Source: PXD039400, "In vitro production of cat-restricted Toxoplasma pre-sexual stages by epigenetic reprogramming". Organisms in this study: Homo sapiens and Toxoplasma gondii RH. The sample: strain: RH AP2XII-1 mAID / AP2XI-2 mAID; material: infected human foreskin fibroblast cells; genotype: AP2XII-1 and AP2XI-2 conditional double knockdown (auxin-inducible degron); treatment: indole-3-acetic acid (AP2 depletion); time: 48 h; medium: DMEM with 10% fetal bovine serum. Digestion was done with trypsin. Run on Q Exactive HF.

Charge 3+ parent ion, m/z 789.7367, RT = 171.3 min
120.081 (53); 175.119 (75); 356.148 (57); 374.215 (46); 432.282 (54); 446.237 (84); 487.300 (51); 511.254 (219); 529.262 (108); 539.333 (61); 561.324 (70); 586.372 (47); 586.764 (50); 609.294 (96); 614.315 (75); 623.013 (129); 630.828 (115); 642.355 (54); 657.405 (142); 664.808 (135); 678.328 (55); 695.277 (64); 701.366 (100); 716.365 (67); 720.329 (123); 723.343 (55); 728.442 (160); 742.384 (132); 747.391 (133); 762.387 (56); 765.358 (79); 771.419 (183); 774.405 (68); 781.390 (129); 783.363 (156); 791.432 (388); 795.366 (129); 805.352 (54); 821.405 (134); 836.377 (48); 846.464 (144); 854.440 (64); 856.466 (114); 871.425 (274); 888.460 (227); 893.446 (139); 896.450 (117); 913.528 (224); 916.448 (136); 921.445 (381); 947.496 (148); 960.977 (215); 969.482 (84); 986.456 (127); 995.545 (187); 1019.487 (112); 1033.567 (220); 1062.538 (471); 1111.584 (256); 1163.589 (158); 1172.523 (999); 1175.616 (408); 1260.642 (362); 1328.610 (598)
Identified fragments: 1111.584 is y13-64 | 913.528 is y11 | 511.254 is b6-17 | 728.442 is y8 | 657.405 is y7 | 175.119 is y1 | 120.081 is immonium F | 487.300 is y5 | 586.372 is y6 | 374.215 is y4
Possible peptides:
* TGGAQIELM[Oxidation]KFDM[Oxidation]GGAAAVLGAAR (fairly confident)
Chemical formula: C100H167N29O33S2
Precursor mass error: +6.8 ppm
Backbone bonds with an ion: 7 of 23
Observed mass: 2366.188 Da
Stretches of unproven order: T1-M13, G14-A16, G21-A23